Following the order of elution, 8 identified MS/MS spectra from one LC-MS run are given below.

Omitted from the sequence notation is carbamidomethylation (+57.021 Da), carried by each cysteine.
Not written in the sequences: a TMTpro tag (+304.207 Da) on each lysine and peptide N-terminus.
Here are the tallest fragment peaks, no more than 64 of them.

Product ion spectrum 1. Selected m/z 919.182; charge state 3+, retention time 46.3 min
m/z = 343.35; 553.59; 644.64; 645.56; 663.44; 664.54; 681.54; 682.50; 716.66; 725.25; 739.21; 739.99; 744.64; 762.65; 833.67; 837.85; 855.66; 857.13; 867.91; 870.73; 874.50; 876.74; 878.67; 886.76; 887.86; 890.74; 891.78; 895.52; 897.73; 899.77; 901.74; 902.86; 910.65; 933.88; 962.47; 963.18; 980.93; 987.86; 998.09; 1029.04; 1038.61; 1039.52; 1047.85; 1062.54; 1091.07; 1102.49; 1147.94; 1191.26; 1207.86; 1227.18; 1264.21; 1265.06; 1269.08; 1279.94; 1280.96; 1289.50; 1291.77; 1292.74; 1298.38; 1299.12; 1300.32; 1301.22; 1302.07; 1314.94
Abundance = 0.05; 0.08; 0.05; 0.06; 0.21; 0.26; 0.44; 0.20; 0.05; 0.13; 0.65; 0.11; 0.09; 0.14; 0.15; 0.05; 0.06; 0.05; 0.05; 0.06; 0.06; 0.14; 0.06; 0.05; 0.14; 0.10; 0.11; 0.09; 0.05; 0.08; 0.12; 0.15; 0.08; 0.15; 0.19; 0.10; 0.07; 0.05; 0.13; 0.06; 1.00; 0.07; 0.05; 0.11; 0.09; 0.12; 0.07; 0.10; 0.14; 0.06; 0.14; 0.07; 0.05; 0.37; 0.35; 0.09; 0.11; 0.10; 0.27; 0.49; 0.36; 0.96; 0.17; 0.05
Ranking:
1) ASLSVAGPGKPQEEDQPLPAR, 0.99
Molecular formula: C108[13C]14H201N29[15N]4O38
Intensity explained: 37%
Peaks accounted for: 739.21 b10^2, 681.54 y6, 1279.94 y11, 1280.96 y11 iso1, 664.54 y6-17, 663.44 b4, 682.50 y6 iso1, 962.47 y15^2, 833.67 b6, 933.88 y14^2, 762.65 b5, 1102.49 b16^2, 890.74 b7, 1091.07 y18^2, 744.64 b5-18, 553.59 y5, 980.93 b14^2, 645.56 b4-18, 987.86 b8, 343.35 y3

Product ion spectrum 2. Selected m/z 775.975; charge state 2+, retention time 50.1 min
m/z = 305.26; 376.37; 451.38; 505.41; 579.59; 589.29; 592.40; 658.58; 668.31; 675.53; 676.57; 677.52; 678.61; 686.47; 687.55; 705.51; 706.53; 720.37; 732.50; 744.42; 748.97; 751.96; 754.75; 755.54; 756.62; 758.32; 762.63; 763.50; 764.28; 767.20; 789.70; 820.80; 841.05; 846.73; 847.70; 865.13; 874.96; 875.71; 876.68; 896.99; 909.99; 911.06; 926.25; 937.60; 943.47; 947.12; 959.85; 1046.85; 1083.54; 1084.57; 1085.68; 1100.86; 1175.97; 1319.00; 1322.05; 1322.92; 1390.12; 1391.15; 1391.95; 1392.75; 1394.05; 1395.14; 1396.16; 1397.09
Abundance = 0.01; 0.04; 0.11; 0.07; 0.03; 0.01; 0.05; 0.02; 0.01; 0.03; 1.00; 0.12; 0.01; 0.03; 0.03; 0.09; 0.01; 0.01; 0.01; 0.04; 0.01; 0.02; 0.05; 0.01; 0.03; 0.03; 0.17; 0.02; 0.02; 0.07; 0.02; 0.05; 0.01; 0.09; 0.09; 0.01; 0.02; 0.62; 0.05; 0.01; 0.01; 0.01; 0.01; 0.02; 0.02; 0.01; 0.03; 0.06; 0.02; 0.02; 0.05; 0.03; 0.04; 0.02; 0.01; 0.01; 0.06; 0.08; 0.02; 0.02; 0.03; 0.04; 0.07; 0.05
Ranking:
1) AESLGIPQK, 0.99
Molecular formula: C57[13C]14H121N13[15N]4O20
Intensity explained: 71%
Peaks accounted for: 676.57 y3, 875.71 b6, 762.63 b5, 677.52 y3 iso1, 451.38 y1, 846.73 y5, 705.51 b4, 767.20 prec-18^2, 505.41 b2, 1046.85 y7, 876.68 b6 iso1, 592.40 b3, 744.42 b5-18, 1175.97 y8, 376.37 b1, 687.55 b4-18, 959.85 y6, 1100.86 b8, 579.59 y2, 763.50 b5 iso1, 706.53 b4 iso1

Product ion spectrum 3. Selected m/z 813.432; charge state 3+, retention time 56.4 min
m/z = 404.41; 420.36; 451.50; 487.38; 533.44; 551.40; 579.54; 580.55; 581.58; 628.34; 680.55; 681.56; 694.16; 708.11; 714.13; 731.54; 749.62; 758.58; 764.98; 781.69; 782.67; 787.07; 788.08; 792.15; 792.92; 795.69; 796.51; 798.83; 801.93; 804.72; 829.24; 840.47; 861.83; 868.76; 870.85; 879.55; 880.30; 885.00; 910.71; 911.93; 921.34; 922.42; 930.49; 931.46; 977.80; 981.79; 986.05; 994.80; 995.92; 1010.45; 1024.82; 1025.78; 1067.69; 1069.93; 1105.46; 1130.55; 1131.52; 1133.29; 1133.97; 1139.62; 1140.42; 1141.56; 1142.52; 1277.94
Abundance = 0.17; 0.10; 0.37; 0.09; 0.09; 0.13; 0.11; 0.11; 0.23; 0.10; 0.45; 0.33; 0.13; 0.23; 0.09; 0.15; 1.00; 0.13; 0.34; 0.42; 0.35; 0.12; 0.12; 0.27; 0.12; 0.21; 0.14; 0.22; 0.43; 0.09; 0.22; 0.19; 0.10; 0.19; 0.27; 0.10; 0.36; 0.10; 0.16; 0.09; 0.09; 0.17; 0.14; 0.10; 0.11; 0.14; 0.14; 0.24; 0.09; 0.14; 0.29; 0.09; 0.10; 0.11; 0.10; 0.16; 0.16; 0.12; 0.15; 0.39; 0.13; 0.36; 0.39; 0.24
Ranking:
1) DLFPSLGNEHNQTTEK, 0.99
Molecular formula: C94[13C]14H170N24[15N]4O35
Intensity explained: 43%
Peaks accounted for: 749.62 a4, 680.55 b3, 451.50 y1, 880.30 y13^2, 782.67 y4, 764.98 b11^2, 681.56 y3, 1024.82 y6, 1277.94 b9, 994.80 b15^2, 708.11 b10^2, 829.24 b12^2, 910.71 y5, 731.54 y10^2, 1010.45 y15^2, 580.55 y2, 977.80 b6, 879.55 b13^2, 420.36 b1, 1025.78 y6 iso1, 533.44 b2

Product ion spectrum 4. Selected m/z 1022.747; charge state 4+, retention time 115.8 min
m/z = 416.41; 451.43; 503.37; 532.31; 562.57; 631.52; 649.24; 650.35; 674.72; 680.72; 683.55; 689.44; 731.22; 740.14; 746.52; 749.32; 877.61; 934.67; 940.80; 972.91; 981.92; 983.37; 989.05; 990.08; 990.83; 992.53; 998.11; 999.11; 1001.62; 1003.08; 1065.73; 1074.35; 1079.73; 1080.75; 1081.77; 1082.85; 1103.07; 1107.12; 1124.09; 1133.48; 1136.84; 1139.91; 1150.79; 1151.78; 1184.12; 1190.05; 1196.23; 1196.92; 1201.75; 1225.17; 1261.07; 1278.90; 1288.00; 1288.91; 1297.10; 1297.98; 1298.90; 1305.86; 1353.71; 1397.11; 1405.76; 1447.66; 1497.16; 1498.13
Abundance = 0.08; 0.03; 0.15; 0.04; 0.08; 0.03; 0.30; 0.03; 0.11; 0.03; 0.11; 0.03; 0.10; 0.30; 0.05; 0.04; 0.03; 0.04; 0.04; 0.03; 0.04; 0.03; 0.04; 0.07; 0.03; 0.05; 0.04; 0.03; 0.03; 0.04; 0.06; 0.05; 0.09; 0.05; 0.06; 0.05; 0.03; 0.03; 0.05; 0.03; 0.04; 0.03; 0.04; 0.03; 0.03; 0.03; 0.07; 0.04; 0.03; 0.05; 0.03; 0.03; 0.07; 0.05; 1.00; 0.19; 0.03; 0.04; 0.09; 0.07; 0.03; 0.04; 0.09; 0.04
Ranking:
1) SAVSPSTFNTSIPTNAVSVVSSVDSAQASDMGGESPGSR, 0.90
Molecular formula: C163[13C]7H276N46[15N]2O66S
Intensity explained: 22%
Peaks accounted for: 649.24 b10^2, 503.37 y5, 1079.73 y11, 416.41 y4, 562.57 b3, 1081.77 b8, 1080.75 y11 iso1, 992.53 y10, 934.67 b7, 1150.79 y12, 1151.78 y12 iso1, 689.44 y7, 631.52 b4-18, 877.61 y9

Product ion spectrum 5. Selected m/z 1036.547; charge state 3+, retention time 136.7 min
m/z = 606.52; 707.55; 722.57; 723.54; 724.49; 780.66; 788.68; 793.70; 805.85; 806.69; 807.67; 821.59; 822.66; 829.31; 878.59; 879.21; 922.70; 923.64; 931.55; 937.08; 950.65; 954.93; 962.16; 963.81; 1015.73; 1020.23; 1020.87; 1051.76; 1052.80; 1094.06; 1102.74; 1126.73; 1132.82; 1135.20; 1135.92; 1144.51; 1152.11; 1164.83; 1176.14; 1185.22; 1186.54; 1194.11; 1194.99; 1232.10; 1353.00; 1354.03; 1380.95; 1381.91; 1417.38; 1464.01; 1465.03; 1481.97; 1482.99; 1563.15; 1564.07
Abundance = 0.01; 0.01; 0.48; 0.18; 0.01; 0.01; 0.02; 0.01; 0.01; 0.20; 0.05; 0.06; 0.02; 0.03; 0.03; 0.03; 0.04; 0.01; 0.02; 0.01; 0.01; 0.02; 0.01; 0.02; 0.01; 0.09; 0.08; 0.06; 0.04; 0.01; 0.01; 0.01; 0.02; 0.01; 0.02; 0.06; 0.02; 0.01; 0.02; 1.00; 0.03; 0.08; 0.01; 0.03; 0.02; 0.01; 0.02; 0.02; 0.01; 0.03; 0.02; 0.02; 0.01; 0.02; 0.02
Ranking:
1) TTVTVPNDGGPIEAVSTIETVPYWTR, 0.90
Molecular formula: C133[13C]7H220N32[15N]2O45
Intensity explained: 48%
Peaks accounted for: 722.57 y5, 806.69 b5, 723.54 y5 iso1, 1020.23 b18-18^2, 1194.11 b21^2, 821.59 y6, 1051.76 y8, 1144.51 b20^2, 807.67 b5 iso1, 1052.80 y8 iso1, 922.70 y7, 878.59 b15^2, 829.31 b14^2, 931.55 y16^2, 822.66 y6 iso1, 788.68 b5-18, 1353.00 y11, 963.81 b17-18^2, 1354.03 y11 iso1, 923.64 y7 iso1

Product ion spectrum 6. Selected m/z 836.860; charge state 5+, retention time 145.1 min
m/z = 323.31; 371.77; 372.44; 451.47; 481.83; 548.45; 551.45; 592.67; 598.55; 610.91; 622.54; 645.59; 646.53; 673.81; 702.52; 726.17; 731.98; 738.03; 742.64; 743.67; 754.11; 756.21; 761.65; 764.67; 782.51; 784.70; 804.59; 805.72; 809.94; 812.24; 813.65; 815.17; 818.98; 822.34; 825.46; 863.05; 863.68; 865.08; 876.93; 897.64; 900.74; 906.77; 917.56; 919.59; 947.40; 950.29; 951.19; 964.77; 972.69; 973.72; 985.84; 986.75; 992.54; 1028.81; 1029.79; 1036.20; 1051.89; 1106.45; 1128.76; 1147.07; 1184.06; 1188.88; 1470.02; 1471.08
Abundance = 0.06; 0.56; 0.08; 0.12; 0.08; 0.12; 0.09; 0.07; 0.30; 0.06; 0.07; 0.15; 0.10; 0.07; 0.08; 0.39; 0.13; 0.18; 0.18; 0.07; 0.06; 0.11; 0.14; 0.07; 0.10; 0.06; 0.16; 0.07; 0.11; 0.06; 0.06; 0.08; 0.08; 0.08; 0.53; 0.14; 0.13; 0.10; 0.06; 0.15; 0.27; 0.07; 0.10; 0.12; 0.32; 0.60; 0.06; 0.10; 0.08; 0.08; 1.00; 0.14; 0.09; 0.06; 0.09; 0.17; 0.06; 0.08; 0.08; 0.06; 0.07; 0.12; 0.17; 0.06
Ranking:
1) TVLGPDTAEPATAEAAVAPPDAGLPLPGLPAEGSPPPK, 0.90
Molecular formula: C176[13C]14H305N41[15N]4O59
Intensity explained: 42%
Peaks accounted for: 985.84 b18^2, 950.29 b17^2, 371.77 y4^2, 726.17 y12^2, 900.74 b16^2, 742.64 y4, 645.59 y3, 451.47 y1, 548.45 y2, 1188.88 b9, 865.08 b15^2, 782.51 y13^2, 1106.45 y20^2, 743.67 y4 iso1, 592.67 y9^2, 323.31 y3^2

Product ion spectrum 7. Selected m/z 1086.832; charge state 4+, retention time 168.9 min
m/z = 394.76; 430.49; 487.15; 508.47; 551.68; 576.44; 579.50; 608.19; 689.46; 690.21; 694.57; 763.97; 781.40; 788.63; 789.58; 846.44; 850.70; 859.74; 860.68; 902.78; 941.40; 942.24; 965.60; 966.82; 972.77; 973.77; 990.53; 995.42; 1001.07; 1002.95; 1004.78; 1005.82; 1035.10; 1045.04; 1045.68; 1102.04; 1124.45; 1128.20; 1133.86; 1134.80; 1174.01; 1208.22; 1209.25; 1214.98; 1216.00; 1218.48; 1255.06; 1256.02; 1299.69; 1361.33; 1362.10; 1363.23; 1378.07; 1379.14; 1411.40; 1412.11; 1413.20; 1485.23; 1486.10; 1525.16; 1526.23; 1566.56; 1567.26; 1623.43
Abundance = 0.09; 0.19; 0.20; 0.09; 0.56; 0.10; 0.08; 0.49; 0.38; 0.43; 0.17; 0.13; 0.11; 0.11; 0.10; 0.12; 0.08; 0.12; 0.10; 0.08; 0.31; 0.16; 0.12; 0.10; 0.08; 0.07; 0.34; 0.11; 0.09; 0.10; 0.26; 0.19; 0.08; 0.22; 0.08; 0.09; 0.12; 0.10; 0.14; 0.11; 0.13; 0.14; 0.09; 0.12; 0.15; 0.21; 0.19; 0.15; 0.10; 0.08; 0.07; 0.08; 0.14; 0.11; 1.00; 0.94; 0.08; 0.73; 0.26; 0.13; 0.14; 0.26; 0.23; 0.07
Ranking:
1) DVGIVALEIYFPSQYVDQAELEKYDGVDAGK, 0.99
Molecular formula: C180[13C]21H310N38[15N]6O61
Intensity explained: 16%
Peaks accounted for: 608.19 b9^2, 689.46 b4, 1255.06 y17^2, 694.57 y4, 965.60 y7, 788.63 b5, 576.44 b3, 508.47 y2, 579.50 y3, 850.70 y6, 972.77 b7

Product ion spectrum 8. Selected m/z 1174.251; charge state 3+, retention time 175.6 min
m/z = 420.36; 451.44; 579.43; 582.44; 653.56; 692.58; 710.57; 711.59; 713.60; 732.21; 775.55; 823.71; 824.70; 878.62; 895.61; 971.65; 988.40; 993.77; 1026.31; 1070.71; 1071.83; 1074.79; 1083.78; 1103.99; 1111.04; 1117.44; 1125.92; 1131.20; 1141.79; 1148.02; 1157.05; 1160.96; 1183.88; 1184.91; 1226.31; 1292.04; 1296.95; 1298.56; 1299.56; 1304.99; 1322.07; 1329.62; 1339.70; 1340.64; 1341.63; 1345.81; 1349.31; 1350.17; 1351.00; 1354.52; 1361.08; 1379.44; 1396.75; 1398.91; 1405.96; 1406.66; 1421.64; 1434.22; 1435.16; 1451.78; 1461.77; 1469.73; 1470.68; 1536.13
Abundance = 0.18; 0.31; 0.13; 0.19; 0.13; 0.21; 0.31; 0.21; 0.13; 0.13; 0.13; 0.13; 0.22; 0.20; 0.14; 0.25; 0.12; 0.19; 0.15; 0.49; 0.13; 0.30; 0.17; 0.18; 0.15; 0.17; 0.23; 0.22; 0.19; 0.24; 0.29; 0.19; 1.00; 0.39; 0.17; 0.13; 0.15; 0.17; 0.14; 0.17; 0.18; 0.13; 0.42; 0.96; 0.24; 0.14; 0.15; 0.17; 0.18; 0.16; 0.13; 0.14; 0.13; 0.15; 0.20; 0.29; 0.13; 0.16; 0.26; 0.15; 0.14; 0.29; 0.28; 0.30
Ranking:
1) FEFQDVIPPDDFLTSDEEVDSVLFGSLR, 0.90
Molecular formula: C154[13C]7H239N33[15N]2O53
Intensity explained: 26%
Peaks accounted for: 1183.88 b7, 1070.71 b6, 1184.91 b7 iso1, 710.57 b3-18, 971.65 b5, 692.58 y6, 878.62 y8, 1141.79 b17-18^2, 993.77 y9, 1226.31 y22^2, 1071.83 b6 iso1, 579.43 y5

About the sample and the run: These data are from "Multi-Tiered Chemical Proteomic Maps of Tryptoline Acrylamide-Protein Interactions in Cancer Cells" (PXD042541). The sample was taken from Homo sapiens. Experimental condition: strain: Ramos; material: cells. Protein digestion was performed with trypsin. The experiment used CID for fragmentation. The fragment scans are low resolution (about ±0.5 m/z).